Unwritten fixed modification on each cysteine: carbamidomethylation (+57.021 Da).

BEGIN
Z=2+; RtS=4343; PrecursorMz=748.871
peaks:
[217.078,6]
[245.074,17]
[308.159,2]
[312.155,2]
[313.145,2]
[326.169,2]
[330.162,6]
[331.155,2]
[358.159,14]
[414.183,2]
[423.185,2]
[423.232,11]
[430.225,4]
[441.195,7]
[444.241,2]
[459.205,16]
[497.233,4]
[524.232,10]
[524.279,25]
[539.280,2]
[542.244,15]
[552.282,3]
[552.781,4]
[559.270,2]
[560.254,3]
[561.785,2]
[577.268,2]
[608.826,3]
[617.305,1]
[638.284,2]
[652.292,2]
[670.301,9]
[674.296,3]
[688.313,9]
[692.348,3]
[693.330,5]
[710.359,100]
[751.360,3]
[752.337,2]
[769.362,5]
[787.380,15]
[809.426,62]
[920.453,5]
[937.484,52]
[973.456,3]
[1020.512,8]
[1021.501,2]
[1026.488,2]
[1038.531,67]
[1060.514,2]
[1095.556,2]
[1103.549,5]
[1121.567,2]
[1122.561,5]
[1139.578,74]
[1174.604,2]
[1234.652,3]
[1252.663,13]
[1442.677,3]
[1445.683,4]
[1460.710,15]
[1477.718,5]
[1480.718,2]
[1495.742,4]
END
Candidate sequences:
* DEITTQVWTFTR (confidence 0.99)
Share of listed intensity explained: 85%
Backbone bonds with an ion: 8 of 11
Measured neutral mass: 1495.727 Da
Order not fixed by the main ion series: D1-E2, F10-R12
Fragment annotation: y5 (710.359), y9 (1139.578), y8 (1038.531), y6 (809.426), y7 (937.484), y4 (524.279), b2 (245.074), b4 (459.205), b5-H2O (542.244), b7 (787.380), b3 (358.159), y10 (1252.663), y3 (423.232), b6 (688.313), b6-H2O (670.301), y8-H2O (1020.512), b4-H2O (441.195), a2 (217.078), a3 (330.162), y9-NH3 (1122.561), y7-NH3 (920.453), b7-H2O (769.362), y5-NH3 (693.330), internal-TTQV (430.225), y10-H2O (1234.652), b5 (560.254), b8 (973.456), y5-H2O (692.348), y8-NH3 (1021.501), internal-ITTQ (444.241), y9-H2O (1121.567), y9-NH3++ (561.785)

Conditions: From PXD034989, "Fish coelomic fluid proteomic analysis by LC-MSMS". Enzyme: trypsin. Recorded on timsTOF Pro.